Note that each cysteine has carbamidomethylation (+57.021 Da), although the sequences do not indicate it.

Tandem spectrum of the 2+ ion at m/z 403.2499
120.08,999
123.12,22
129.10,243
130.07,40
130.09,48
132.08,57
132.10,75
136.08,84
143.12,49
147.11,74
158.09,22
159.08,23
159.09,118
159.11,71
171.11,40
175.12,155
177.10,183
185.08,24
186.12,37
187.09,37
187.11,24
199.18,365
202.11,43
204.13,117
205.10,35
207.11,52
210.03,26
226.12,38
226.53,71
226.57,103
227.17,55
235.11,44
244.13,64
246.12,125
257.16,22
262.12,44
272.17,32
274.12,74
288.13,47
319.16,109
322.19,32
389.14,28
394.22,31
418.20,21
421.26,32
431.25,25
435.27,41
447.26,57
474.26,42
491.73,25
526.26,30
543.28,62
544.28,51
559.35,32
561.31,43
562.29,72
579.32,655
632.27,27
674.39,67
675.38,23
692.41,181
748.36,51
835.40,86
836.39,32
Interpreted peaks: 175.12 is y1; 421.26 is y3; 579.32 is y5; 692.41 is y6; 227.17 is b2; 158.09 is y1-NH3; 257.16 is y2-NH3; 561.31 is y5-H2O; 675.38 is y6-NH3; 199.18 is a2; 143.12 is IG-CO internal; 159.08 is GT internal; 171.11 is IG internal; 120.08 is F immonium
First choice: IIGTFVR [fairly high, 85%]
Modified residues: none
Monoisotopic mass: 804.4858 Da
Precursor error: -0.7 ppm
Source protein: PII-like signaling protein (CBS1_09415, A0ABX5QUV7)
Species: Fervidobacterium changbaicum
Observed mass: 804.485 Da

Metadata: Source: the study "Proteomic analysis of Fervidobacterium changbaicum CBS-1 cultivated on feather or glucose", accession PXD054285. The sample under study is from Fervidobacterium changbaicum. Proteolytic enzyme: trypsin. MS used: Orbitrap Exploris 480.